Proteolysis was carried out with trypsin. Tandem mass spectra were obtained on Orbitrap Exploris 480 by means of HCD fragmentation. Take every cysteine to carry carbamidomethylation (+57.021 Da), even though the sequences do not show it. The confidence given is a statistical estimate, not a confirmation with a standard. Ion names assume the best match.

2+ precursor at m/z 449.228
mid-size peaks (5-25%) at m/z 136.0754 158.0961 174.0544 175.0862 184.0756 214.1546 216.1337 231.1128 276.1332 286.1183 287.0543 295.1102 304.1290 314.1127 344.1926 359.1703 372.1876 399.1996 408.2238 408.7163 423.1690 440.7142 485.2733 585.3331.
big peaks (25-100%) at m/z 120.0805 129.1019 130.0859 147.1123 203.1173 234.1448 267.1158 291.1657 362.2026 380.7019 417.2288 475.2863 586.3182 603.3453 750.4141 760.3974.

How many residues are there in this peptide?
Length: 8 residues.

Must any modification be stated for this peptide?
Yes. Modification list: oxidation on M1.

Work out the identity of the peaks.
147.1123 y1 | 234.1448 y2 | 291.1657 y3 | 362.2026 y4 | 475.2863 y5 | 603.3453 y6 | 750.4141 y7 | 295.1102 b2 | 423.1690 b3 | 129.1019 y1-H2O | 130.0859 y1-NH3 | 216.1337 y2-H2O | 344.1926 y4-H2O | 585.3331 y6-H2O | 586.3182 y6-NH3 | 231.1128 b2-CH4SO | 359.1703 b3-CH4SO | 267.1158 a2 | 417.2288 precursor-CH4SO++ | 440.7142 precursor-NH3++ | 276.1332 FQ internal | 120.0805 Imm-F

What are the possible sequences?
M[Oxidation]FQIAGSK (confidence 99%)

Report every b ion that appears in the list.
b2 and b3.

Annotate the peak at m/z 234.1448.
The signal at m/z 234.1448 corresponds to y2, namely the last 2 residues (SK), charge 1+.

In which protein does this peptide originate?
11S globulin (HID58_036973, A0ABQ8C9A8, Brassica napus), residues 186 to 193; the same sequence is also encoded elsewhere (other genes: 2).